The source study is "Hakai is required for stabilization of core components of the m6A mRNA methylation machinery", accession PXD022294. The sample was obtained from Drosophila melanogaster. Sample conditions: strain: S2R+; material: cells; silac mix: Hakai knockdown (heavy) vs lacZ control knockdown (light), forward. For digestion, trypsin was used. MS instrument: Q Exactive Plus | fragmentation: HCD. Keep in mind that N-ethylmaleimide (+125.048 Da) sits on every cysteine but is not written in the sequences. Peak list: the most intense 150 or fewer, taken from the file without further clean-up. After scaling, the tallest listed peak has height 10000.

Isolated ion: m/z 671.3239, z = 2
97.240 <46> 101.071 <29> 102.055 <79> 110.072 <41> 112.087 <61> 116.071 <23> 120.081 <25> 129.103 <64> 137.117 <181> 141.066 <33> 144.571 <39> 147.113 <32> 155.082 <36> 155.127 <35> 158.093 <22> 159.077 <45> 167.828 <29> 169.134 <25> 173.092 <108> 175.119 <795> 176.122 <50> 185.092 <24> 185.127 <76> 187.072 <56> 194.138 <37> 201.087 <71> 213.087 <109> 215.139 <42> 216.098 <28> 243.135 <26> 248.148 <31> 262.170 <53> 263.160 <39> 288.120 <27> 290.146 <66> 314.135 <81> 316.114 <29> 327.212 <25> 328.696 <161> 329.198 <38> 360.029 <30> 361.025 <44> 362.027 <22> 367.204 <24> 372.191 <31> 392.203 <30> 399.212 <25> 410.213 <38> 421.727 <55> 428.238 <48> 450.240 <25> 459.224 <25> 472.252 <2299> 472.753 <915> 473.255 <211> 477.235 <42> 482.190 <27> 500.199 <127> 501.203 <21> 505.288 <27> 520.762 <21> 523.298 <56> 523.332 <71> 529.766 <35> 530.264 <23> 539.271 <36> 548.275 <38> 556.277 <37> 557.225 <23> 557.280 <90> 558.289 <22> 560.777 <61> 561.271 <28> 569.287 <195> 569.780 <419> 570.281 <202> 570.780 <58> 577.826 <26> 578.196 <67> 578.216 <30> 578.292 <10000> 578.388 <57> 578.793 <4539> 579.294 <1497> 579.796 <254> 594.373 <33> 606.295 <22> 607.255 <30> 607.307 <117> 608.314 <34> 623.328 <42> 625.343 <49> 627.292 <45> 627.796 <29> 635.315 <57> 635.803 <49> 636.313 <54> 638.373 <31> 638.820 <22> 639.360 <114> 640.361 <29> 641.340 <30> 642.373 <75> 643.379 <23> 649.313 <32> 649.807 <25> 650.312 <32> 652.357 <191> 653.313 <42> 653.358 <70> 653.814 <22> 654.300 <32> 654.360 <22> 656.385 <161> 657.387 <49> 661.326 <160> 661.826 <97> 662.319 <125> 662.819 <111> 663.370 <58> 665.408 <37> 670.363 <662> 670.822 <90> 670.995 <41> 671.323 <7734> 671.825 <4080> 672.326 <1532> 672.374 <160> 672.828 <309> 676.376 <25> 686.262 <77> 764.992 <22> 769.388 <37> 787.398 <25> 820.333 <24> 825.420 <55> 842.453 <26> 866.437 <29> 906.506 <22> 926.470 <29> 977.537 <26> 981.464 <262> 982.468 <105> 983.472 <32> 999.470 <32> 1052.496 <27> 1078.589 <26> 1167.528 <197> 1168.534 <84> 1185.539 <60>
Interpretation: ADPDTGEPIRDR
Confidence: 90%
Modified residues: none
Elemental formula: C54H88N18O22
Calculated mass: 1340.6321 Da
Mass error: +0.9 ppm
Share of listed intensity explained: 87%
Precursor neutral mass: 1340.633 Da
Peak identities:
- 102.055: Imm-E
- 112.087: Imm-R-NH3
- 158.093: y1-NH3
- 159.077: a2
- 175.119: y1
- 176.122: y1 isotope
- 185.092: int DP-CO
- 187.072: b2
- 213.087: int DP
- 288.120: int TGE
- 290.146: y2
- 314.135: int PDT
- 421.727: y7(2+)
- 428.238: y3-H2O
- 472.252: y8(2+)
- 472.753: y8(2+) isotope
- 473.255: y8(2+) 2nd isotope
- 482.190: b5-H2O
- 500.199: b5
- 501.203: b5 isotope
- 520.762: y9-H2O(2+)
- 529.766: y9(2+)
- 530.264: y9(2+) isotope
- 557.225: b6
- 569.287: y10-H2O(2+)
- 569.780: y10-NH3(2+)
- 570.281: y10-NH3(2+) isotope
- 570.780: y10-NH3(2+) 2nd isotope
- 578.292: y10(2+)
- 578.793: y10(2+) isotope
- 579.294: y10(2+) 2nd isotope
- 579.796: y10(2+) 3rd isotope
- 627.292: y11-NH3(2+)
- 627.796: y11-NH3(2+) isotope
- 635.803: y11(2+)
- 638.373: y5-H2O
- 639.360: y5-NH3
- 640.361: y5-NH3 isotope
- 656.385: y5
- 657.387: y5 isotope
- 662.319: p-H2O(2+)
- 662.819: p-H2O(2+) isotope
- 671.323: p(2+)
- 671.825: p(2+) isotope
- 672.326: p(2+) 2nd isotope
- 672.828: p(2+) 3rd isotope
- 686.262: b7
- 825.420: y7-NH3
- 842.453: y7
- 926.470: y8-NH3
- 1052.496: b10
- 1167.528: b11
- 1168.534: b11 isotope